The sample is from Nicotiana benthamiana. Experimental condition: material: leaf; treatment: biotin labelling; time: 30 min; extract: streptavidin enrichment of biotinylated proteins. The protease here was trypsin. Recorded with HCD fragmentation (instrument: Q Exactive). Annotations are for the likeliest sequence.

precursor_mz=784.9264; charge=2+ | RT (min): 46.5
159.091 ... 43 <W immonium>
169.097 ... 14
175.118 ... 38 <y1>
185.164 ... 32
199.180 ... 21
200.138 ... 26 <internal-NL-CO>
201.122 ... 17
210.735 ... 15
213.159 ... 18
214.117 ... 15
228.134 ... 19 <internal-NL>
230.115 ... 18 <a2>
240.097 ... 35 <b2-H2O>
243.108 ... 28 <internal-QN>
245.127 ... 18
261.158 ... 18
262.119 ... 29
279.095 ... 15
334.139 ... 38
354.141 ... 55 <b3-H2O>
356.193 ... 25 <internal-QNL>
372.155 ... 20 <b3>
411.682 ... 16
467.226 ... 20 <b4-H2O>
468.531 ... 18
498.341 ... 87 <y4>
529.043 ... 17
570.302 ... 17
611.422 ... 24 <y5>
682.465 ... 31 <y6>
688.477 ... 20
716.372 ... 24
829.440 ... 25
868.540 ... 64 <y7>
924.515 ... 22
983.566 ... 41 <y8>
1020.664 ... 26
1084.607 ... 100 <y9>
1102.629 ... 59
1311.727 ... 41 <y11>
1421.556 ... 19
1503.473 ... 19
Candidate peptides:
1. EQNLTDWALPLLR (50%)
2. EQNLTDWAIPLLR (50%)
The sequence fits with Ile and with Leu.